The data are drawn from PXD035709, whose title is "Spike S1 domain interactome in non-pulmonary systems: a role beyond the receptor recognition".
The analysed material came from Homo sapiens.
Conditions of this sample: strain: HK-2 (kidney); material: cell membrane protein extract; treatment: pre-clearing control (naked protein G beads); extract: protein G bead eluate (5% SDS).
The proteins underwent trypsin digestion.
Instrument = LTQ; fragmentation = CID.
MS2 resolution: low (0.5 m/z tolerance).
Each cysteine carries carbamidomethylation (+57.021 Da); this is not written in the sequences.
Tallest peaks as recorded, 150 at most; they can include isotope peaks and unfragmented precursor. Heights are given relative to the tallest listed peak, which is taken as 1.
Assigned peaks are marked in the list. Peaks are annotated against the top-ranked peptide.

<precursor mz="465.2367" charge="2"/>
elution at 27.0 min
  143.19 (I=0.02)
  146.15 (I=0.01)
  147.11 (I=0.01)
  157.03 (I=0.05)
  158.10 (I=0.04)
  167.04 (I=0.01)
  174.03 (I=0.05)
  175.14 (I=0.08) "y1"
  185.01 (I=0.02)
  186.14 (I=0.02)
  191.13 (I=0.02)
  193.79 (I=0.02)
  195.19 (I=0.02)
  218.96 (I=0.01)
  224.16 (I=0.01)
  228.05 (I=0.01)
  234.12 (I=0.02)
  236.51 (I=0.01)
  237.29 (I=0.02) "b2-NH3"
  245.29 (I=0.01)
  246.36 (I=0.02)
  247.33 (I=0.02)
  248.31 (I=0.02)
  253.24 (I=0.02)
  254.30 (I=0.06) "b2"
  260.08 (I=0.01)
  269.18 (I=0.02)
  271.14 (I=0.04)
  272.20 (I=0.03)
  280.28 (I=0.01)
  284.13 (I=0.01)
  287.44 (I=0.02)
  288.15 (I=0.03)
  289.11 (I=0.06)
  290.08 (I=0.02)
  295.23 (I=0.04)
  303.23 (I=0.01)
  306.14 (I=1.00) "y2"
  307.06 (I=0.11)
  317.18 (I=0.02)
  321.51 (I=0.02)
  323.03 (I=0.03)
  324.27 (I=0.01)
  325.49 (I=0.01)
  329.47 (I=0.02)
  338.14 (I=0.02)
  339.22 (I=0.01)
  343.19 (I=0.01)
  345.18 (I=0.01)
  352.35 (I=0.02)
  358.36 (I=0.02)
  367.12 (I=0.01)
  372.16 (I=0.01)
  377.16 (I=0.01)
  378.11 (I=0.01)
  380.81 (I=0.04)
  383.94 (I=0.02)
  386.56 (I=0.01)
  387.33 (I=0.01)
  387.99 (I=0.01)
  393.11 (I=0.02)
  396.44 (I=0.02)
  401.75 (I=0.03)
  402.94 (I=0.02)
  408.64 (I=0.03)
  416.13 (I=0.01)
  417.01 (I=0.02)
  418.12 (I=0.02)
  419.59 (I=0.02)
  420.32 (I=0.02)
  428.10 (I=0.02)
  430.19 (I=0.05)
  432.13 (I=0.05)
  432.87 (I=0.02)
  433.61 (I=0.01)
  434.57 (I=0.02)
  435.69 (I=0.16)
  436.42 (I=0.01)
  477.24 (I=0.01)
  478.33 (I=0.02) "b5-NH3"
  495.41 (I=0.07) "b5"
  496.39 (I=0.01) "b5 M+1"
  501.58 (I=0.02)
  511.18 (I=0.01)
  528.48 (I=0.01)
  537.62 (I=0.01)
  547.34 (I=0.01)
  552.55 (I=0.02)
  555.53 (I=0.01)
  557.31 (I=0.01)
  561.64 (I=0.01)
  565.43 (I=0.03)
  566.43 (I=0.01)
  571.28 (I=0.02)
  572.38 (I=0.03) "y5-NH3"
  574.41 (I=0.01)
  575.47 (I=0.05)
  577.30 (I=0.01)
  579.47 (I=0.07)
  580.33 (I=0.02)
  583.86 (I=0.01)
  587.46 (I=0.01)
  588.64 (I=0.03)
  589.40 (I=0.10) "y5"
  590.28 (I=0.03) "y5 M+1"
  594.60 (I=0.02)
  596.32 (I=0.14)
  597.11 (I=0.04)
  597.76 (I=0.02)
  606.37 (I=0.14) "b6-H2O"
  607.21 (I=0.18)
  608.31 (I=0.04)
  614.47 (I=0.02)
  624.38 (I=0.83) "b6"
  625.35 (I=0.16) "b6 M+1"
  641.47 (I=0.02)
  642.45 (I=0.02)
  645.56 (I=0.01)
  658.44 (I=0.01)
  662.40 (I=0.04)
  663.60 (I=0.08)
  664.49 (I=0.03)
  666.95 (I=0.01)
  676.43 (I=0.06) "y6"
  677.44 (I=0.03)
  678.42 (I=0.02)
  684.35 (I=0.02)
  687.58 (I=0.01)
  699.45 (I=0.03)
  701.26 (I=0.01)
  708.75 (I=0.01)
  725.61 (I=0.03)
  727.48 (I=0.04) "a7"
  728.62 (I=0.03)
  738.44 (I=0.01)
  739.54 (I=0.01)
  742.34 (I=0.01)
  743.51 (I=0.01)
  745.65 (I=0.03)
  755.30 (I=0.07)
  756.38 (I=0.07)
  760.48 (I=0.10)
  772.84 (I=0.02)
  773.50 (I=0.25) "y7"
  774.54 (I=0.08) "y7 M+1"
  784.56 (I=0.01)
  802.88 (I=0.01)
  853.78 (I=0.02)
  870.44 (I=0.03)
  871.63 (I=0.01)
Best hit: RPSPGEMR [0.99]
Modifications: none
Molecular formula: C37H64N14O12S
Explained intensity: 46%
Bonds covered: 6 of 7
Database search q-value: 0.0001
Measured neutral mass: 928.459 Da
Order taken from the database: P4-G5